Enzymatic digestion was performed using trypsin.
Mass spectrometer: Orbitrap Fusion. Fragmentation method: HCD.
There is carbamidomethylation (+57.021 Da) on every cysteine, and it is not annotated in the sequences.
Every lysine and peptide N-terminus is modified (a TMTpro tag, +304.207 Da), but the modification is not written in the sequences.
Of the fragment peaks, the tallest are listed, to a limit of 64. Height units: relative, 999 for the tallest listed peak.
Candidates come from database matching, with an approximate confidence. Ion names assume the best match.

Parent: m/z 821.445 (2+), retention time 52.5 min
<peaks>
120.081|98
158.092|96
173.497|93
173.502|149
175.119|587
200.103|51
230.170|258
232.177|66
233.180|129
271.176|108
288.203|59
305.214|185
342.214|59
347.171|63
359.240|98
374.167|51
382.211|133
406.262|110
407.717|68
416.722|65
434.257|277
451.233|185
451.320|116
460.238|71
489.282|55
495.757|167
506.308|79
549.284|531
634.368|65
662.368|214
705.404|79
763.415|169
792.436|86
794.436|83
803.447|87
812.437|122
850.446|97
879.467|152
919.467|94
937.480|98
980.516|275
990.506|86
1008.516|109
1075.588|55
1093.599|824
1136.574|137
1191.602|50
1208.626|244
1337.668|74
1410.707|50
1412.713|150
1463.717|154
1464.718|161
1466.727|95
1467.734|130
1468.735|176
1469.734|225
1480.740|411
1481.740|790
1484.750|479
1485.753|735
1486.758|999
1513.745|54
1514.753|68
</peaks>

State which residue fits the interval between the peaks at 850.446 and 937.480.
The step is 87.034; serine (S) has residue mass 87.032 and matches it.

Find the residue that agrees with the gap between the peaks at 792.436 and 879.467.
Between the peaks lies a gap of 87.031, matching serine (S), for which the residue mass is 87.032.

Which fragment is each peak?
mz,ion
175.119,y1
288.203,y2
359.240,y3
506.308,y4
634.368,y5
705.404,y6
792.436,y7
879.467,y8
980.516,y9
1093.599,y10
1208.626,y11
434.257,b1
549.284,b2
662.368,b3
763.415,b4
850.446,b5
937.480,b6
1008.516,b7
1136.574,b8
158.092,y1-NH3
271.176,y2-NH3
342.214,y3-NH3
489.282,y4-NH3
1075.588,y10-H2O
1191.602,y11-NH3
919.467,b6-H2O
990.506,b7-H2O
406.262,a1
812.437,precursor-H2O++
200.103,AQ internal
347.171,AQF internal
374.167,SSAQ internal
120.081,imm(F)
305.214,whole tag

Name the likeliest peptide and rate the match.
EDITSSAQFALR (99%)